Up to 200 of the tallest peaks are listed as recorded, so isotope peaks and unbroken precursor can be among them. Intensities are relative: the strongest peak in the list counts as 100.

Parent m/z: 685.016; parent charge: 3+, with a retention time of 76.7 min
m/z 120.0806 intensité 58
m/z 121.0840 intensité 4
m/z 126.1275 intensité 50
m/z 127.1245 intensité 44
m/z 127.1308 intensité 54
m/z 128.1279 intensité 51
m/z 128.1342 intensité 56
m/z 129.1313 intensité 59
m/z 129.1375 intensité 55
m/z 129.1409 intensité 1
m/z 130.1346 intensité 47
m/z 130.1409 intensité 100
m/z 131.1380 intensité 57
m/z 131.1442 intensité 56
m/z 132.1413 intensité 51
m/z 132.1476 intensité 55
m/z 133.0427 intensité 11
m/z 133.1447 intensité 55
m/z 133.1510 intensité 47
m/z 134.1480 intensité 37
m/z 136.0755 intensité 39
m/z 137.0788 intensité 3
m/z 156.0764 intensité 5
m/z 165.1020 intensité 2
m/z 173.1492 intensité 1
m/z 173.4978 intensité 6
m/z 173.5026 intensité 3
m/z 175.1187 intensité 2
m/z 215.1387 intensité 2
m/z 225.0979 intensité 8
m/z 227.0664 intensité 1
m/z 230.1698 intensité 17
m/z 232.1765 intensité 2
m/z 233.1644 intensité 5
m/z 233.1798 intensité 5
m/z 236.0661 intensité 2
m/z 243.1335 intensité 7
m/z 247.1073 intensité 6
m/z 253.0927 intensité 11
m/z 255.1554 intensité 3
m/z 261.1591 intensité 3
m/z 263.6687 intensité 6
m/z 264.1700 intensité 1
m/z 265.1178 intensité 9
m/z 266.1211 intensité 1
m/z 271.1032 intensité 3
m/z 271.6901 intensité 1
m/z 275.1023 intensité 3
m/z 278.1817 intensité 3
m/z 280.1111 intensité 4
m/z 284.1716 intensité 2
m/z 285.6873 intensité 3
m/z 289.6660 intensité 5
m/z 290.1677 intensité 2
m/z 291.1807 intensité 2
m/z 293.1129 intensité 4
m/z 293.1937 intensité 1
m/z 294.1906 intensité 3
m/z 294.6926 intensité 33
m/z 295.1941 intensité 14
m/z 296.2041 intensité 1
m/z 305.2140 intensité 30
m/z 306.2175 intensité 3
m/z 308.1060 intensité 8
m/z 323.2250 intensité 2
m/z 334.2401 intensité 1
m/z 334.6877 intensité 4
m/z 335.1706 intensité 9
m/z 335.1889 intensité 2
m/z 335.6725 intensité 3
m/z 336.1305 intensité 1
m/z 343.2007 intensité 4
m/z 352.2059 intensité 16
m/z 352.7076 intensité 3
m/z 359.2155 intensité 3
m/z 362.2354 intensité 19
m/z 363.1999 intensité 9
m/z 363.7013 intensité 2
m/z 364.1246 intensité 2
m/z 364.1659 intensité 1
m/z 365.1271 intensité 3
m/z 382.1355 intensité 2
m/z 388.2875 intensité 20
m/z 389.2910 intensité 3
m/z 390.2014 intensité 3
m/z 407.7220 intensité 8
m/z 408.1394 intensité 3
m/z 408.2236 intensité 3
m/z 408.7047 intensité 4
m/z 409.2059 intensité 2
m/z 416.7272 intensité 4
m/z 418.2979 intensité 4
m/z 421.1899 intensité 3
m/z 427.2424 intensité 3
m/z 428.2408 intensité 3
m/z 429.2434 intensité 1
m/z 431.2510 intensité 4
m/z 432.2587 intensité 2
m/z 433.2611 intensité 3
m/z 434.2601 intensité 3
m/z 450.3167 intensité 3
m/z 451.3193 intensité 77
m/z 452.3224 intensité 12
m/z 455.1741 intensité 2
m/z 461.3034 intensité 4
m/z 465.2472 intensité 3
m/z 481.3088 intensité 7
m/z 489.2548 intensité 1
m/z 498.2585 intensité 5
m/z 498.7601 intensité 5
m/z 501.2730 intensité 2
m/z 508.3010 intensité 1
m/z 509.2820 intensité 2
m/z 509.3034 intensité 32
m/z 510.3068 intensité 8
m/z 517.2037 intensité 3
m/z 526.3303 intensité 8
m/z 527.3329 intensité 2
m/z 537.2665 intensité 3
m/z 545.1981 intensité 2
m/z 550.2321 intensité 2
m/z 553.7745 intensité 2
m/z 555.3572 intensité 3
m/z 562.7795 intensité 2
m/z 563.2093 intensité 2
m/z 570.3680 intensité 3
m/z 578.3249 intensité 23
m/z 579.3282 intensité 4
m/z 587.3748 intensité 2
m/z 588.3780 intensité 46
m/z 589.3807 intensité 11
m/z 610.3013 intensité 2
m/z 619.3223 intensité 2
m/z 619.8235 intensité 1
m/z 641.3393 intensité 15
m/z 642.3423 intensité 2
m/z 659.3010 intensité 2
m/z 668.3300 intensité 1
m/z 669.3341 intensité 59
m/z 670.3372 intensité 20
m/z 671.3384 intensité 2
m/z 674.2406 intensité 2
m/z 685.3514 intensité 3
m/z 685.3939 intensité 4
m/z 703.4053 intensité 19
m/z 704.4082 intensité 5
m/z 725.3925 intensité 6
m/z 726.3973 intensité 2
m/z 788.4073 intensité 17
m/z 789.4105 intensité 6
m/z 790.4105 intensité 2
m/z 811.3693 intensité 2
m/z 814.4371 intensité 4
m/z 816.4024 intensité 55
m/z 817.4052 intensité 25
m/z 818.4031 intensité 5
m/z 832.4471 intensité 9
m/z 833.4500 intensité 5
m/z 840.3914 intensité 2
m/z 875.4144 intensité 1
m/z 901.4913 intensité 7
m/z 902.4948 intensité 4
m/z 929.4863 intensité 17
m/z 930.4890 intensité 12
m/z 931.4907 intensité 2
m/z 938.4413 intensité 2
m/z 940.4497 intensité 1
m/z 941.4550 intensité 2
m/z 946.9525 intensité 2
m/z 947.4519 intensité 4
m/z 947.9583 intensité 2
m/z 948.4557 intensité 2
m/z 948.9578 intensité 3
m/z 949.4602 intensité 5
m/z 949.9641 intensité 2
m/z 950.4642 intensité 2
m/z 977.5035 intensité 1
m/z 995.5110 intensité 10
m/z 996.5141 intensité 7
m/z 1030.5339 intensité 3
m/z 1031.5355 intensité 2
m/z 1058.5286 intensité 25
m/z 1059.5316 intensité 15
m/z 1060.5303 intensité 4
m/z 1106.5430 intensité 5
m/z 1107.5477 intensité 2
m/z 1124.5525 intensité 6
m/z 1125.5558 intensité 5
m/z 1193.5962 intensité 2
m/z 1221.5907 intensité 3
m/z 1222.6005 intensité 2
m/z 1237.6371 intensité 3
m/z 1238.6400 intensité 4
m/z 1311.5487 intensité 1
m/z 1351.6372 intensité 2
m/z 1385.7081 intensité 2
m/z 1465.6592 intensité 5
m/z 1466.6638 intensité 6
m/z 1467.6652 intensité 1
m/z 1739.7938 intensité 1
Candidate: [+304.2071]-GFC[+57.0215]FLEYEDHK[+304.2071]
Reliability: firm, 99%
Mods: a TMTpro tag on the N-terminus, carbamidomethylation on C3 and a TMTpro tag on K11 | Calculated monoisotopic mass: 2052.0272 Da | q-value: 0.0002 | Observed mass: 2052.026 Da | Stretches of unproven order: none
Peak labels: 130.14 [reporter ion]; 451.32 [y1]; 669.33 [b3]; 129.13 [reporter ion]; 120.08 [Imm-F]; 131.14 [reporter ion]; 131.14 [reporter ion]; 128.13 [reporter ion]; 129.14 [reporter ion]; 133.14 [reporter ion]; 132.15 [reporter ion]; 816.40 [b4]; 127.13 [reporter ion]; 128.13 [reporter ion]; 132.14 [reporter ion]; 126.13 [reporter ion]; 133.15 [reporter ion]; 130.13 [reporter ion]; 588.38 [y2]; 127.12 [reporter ion]; 136.08 [Imm-Y]; 134.15 [reporter ion]; 294.69 [y2^2]; 509.30 [b2]; 305.21 [cleaved tag]; 817.41 [b4+i]; 1058.53 [b6]; 670.34 [b3+i]; 703.41 [y3]; 362.24 [b1]; 788.41 [a4]; 929.49 [b5]; 352.21 [y3^2]; 1059.53 [b6+i]; 641.34 [a3]; 295.19 [y2^2+i]; 452.32 [y1+i]; 930.49 [b5+i]; 133.04 [Imm-C(cam)]; 589.38 [y2+i]; 253.09 [internal-DH]; 995.51 [y5]; 265.12 [internal-EY-CO]; 832.45 [y4]; 510.31 [b2+i]; 308.11 [internal-FC[+57.0215]]; 407.72 [y4-H2O^2]; 225.10 [internal-DH-CO]; 481.31 [a2]; 243.13 [internal-LE]; 901.49 [a5]; 996.51 [y5+i]; 789.41 [a4+i]; 1124.55 [y6]; 1466.66 [b9+i]; 233.16 [internal-FL-CO]; 498.76 [y5^2+i]; 498.26 [y5^2]; 818.40 [b4+2i]; 833.45 [y4+i]; 704.41 [y3+i]; 1465.66 [b9]; 1125.56 [y6+i]; 1106.54 [y6-H2O]; 343.20 [y3-H2O^2]; 685.39 [y3-H2O]; 416.73 [y4^2]; 293.11 [internal-EY]; 902.49 [a5+i]; 121.08 [Imm-F+i]; 1238.64 [y7+i]; 814.44 [y4-H2O]; 280.11 [internal-FC[+57.0215]-CO]; 1060.53 [b6+2i]; 390.20 [internal-FLE]; 570.37 [y2-H2O]; 408.14 [internal-YED]; 1030.53 [a6]; 352.71 [y3^2+i]; 1237.64 [y7]; 421.19 [internal-C[+57.0215]FL]; 408.22 [y4-H2O^2+i]; 137.08 [Imm-Y+i]; 261.16 [internal-FL]; 275.10 [internal-EY-H2O]; 306.22 [cleaved tag+i]; 1221.59 [b7]; 364.12 [internal-EDH-H2O]; 382.14 [internal-EDH]; 545.20 [internal-YEDH]; 215.14 [internal-LE-CO]; 642.34 [a3+i]; 931.49 [b5+2i]; 619.32 [y7^2]; 455.17 [internal-FC[+57.0215]F]; 1193.60 [a7]; 553.77 [y6-H2O^2]; 1222.60 [b7+i]; 671.34 [b3+2i]; 1107.55 [y6-H2O+i]; 550.23 [internal-C[+57.0215]FLE]; 562.78 [y6^2]; 790.41 [a4+2i]; 1031.54 [a6+i]; 489.25 [y5-H2O^2]; 266.12 [internal-EY-CO+i]; 619.82 [y7^2+i]; 1467.67 [b9+2i]; 977.50 [y5-H2O]; 129.14 [reporter ion]; 334.24 [a1]

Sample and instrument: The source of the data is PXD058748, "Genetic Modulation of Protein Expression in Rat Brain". The sample material stems from Rattus norvegicus. Proteins were proteolysed with trypsin. Acquisition: HCD on Orbitrap Fusion.